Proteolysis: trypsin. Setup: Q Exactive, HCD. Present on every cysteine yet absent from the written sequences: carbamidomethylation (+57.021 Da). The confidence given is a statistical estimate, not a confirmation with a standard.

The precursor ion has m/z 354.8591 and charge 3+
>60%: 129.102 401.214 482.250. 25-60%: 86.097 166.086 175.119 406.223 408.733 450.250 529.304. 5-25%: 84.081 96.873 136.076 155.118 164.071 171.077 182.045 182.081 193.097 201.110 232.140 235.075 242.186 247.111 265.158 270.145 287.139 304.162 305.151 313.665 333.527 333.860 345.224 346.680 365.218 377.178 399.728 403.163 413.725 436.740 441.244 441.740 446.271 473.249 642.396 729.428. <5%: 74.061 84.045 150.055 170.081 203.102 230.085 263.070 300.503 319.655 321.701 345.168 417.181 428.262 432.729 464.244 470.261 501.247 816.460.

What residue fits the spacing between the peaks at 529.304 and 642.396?
The separation is 113.092, consistent with leucine or isoleucine (L/I) at residue mass 113.084.

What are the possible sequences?
VM(+15.99)SSLKPER
Confidence in the match: 0.99

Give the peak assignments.
84.045 -> immonium E-H2O; 84.081 -> immonium K-NH3; 86.097 -> immonium L/I; 175.119 -> y1; 201.110 -> y3^2+; 235.075 -> int M(+15.99)S; 242.186 -> int LK; 247.111 -> b2; 265.158 -> y4^2+; 270.145 -> b3-CH4SO; 287.139 -> y2-NH3; 304.162 -> y2; 321.701 -> y5^2+; 333.527 -> precursor-CH4SO^3+; 365.218 -> y6^2+; 399.728 -> y7-H2O^2+; 401.214 -> y3; 403.163 -> b4-H2O; 408.733 -> y7^2+; 450.250 -> y8-CH4SO^2+; 470.261 -> b5-CH4SO; 473.249 -> y8-H2O^2+; 482.250 -> y8^2+; 529.304 -> y4; 642.396 -> y5; 729.428 -> y6; 816.460 -> y7